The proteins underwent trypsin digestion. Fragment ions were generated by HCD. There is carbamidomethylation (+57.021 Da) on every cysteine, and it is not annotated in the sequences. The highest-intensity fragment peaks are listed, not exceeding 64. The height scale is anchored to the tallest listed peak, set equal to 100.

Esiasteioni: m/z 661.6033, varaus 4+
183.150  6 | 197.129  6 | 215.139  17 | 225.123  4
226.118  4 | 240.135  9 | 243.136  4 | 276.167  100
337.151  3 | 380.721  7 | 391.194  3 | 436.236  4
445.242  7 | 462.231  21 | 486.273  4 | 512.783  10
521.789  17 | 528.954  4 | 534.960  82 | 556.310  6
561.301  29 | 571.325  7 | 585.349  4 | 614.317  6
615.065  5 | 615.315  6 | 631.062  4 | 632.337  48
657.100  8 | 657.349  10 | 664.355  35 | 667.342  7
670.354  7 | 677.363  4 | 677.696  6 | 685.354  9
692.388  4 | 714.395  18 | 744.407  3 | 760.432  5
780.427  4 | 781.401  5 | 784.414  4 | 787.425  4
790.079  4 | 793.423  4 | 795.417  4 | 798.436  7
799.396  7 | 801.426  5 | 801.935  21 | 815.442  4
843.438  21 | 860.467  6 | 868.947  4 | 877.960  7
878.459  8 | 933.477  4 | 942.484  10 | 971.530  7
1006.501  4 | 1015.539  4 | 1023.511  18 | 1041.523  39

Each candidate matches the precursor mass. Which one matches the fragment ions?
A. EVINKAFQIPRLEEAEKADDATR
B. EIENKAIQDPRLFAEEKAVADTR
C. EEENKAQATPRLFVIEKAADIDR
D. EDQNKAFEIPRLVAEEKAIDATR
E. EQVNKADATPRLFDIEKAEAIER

Choice B (EIENKAIQDPRLFAEEKAVADTR). Matched b and y ions stand at 3 for A, 20 for B, 0 for C, 3 for D and 1 for E.

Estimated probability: 0.99
Annotated peaks: 215.139 a2; 225.123 b2-H2O; 243.136 b2; 276.167 y2; 380.721 y7^2; 391.194 y3; 436.236 y8-H2O^2; 445.242 y8^2; 462.231 y4; 534.960 y14^3; 561.301 y5; 585.349 internal-PRLFA; 614.317 b5; 615.315 y6-NH3; 632.337 y6; 657.100 prec-H2O^4; 657.349 prec-NH3^4; 667.342 b6-H2O; 677.363 y18^3; 677.696 y18^3 isotope; 685.354 b6; 714.395 internal-PRLFAE; 744.407 y13-H2O^2; 760.432 y7; 780.427 b7-H2O; 790.079 b21^3; 793.423 y14-NH3^2; 798.436 b7; 801.935 y14^2; 868.947 b15-H2O^2; 877.960 b15^2; 878.459 b15^2 isotope; 933.477 b16-H2O^2; 942.484 b16^2; 1015.539 y18^2; 1023.511 b9-H2O; 1041.523 b9